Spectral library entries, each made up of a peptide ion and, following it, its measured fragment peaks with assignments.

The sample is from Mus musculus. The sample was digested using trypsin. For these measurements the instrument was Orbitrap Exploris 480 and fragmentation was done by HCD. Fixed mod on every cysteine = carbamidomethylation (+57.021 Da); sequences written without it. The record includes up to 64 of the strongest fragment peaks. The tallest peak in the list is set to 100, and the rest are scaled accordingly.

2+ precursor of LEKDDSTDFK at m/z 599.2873
110.071 6
120.081 12 Imm-F
129.102 90 y1-H2O
130.087 14 y1-NH3
136.076 88
147.113 29 y1
169.132 5
203.065 8
215.139 52 a2
234.146 8
235.145 13
240.134 15 EK-H2O internal
243.134 27 b2
244.132 4
258.143 4 EK internal
263.137 4
276.169 7 y2-H2O
294.182 86 y2
320.122 4
348.119 40
359.155 4 KDD internal
362.201 4
366.130 17
409.205 4 y3
433.243 8
469.710 12 y8-NH3^2
470.201 5
478.223 56 y8^2
486.250 7 b4
510.249 6 y4
514.250 6
533.738 28 y9-H2O^2
542.745 20 y9^2
545.784 9
546.278 6
548.237 3
562.285 10
581.273 7
590.281 11 precursor-H2O^2
591.269 5
597.288 15 y5
601.274 7 b5
662.262 28
663.255 8
677.307 14
712.315 22 y6
716.310 5
734.333 100
773.285 6
791.301 7
809.330 11 y7-H2O
827.343 66 y7
833.402 40
834.393 5
886.363 5
904.387 27 b8
937.408 6
938.390 3
955.438 69 y8
996.452 4
1029.423 4
1051.448 5 b9
1066.458 5 y9-H2O
1084.482 16 y9
Confidence in the match: 99%